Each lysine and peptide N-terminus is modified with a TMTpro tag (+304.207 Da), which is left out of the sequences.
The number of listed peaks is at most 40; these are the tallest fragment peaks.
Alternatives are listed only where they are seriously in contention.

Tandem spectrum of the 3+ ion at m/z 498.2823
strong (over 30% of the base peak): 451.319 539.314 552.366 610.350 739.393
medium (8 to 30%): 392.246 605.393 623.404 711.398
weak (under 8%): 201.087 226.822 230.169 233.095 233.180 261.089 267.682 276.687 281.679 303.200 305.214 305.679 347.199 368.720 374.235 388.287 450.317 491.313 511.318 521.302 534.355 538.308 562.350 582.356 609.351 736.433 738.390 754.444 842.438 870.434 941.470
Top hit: SFAEMATK, 99%
Chemical formula: C54[13C]14H111N11[15N]4O19S; Monoisotopic mass: 1491.8252 Da; Explained intensity: 90%; Backbone bonds with an ion: 7 of 7; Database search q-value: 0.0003; Source protein: Aminopeptidase (B9G79_06505, A0A1Z3N6X9); Organism: Bdellovibrio bacteriovorus; Observed mass: 1491.825 Da; Stretches of unproven order: none
Peak identities:
739.39 → b4
552.37 → y2
610.35 → b3
451.32 → y1
539.31 → b2
623.40 → y3
605.39 → y3-H2O
392.25 → b1
711.40 → a4
870.43 → b5
582.36 → a3
305.21 → cleaved tag
303.20 → y3-H2O++
736.43 → y4-H2O
511.32 → a2
276.69 → y2++
521.30 → b2-H2O
754.44 → y4
534.36 → y2-H2O
201.09 → int(AE)
368.72 → y4-H2O++
267.68 → y2-H2O++
941.47 → b6
233.10 → int(EM-CO)
842.44 → a5
261.09 → int(EM)

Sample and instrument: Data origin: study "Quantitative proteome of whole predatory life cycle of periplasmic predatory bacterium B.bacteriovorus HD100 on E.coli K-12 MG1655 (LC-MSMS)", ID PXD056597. Species sampled: Bdellovibrio bacteriovorus HD100. Sample conditions: strain: HD100 and K-12 MG1655; material: cell pellet; genotype: wild type; medium: Ca/HEPES buffer. The protease here was trypsin. Spectra from Orbitrap Fusion Lumos.